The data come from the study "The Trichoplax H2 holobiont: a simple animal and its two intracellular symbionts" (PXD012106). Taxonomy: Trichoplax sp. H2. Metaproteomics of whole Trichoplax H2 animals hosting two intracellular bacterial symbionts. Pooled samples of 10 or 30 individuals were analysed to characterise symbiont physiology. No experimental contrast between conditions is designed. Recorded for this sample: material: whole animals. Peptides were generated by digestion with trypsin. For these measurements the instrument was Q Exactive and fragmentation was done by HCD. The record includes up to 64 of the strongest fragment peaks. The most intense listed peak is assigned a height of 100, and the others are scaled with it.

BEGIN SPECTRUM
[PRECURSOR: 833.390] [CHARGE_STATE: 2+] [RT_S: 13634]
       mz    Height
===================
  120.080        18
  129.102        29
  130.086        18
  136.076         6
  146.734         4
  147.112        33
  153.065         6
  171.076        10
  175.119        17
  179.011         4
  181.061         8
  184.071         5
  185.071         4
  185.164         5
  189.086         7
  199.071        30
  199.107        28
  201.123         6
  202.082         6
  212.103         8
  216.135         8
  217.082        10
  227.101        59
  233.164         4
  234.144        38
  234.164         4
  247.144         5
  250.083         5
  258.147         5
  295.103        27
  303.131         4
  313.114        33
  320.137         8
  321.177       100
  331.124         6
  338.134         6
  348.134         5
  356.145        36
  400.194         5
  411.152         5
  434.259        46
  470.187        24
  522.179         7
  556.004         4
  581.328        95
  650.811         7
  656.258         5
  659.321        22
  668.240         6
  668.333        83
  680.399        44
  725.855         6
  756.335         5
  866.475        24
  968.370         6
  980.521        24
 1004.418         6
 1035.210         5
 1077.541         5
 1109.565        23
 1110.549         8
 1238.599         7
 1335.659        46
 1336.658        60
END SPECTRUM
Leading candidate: ESNPEENWVFLSSK
Conf.: confident
Runners-up: -
Formula: C74H108N18O26; Monoisotopic mass: 1664.7682 Da; Matched intensity: 84%; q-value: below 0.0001; Protein: GDP-L-fucose synthase (TRIADDRAFT_14880, B3RSB0); Precursor neutral mass: 1664.765 Da; Residues whose order the peaks leave open: E1-S2
Identified fragments:
| m/z | ion |
|---|---|
| 120.080 | imm. F |
| 129.102 | y1-H2O+ |
| 130.086 | y1-NH3+ |
| 147.112 | y1+ |
| 184.071 | int(SN-H2O) |
| 189.086 | a2+ |
| 199.071 | b2-H2O+ |
| 199.107 | int(PE-CO) |
| 201.123 | int(LS) |
| 202.082 | int(SN) |
| 212.103 | int(NP) |
| 216.135 | y2-H2O+ |
| 217.082 | b2+ |
| 227.101 | int(PE) |
| 234.144 | y2+ |
| 247.144 | int(VF) |
| 303.131 | a3+ |
| 313.114 | b3-H2O+ |
| 321.177 | y3+ |
| 331.124 | b3+ |
| 338.134 | int(PEE-H2O) |
| 356.145 | int(PEE) |
| 411.152 | b4-NH3+ |
| 434.259 | y4+ |
| 470.187 | int(NPEE) |
| 581.328 | y5+ |
| 659.321 | y11-H2O++ |
| 668.333 | y11++ |
| 680.399 | y6+ |
| 866.475 | y7+ |
| 968.370 | b8-H2O+ |
| 980.521 | y8+ |
| 1109.565 | y9+ |
| 1238.599 | y10+ |
| 1335.659 | y11+ |
| 1336.658 | y11+ iso1 |